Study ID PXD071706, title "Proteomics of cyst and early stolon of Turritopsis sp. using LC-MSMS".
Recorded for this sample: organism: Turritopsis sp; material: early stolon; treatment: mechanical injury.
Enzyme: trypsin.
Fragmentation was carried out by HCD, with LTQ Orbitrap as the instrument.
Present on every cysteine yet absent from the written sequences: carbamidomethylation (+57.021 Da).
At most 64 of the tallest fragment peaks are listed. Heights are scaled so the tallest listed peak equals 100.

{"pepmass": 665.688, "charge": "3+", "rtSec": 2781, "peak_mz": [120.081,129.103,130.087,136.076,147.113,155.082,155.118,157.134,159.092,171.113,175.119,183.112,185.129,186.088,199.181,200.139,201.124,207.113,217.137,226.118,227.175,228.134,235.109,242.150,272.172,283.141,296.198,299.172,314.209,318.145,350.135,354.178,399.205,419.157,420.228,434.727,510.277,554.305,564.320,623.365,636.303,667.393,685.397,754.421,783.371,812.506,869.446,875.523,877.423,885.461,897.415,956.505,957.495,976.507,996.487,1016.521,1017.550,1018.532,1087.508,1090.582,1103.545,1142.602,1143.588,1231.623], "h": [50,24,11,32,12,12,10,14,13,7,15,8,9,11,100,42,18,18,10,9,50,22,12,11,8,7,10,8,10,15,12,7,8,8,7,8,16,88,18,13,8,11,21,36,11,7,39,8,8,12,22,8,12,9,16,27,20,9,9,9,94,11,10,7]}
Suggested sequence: NIAAGQQGLSVAFDLPTHR, probability 99%
Bonds covered: 9 of 18
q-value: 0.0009
Observed mass: 1994.042 Da
Residues whose order the peaks leave open: N1-I2, A4-L9, S10-V11, F13-D14, T17-H18
Explained peaks: 120.081 = immonium F | 200.139 = a2 | 228.134 = b2 | 207.113 = y3²⁺ | 510.277 = y4 | 175.119 = y1 | 623.365 = y5 | 885.461 = y7 | 1142.602 = y10 | 434.727 = y7-NH3²⁺ | 299.172 = b3 | 956.505 = y8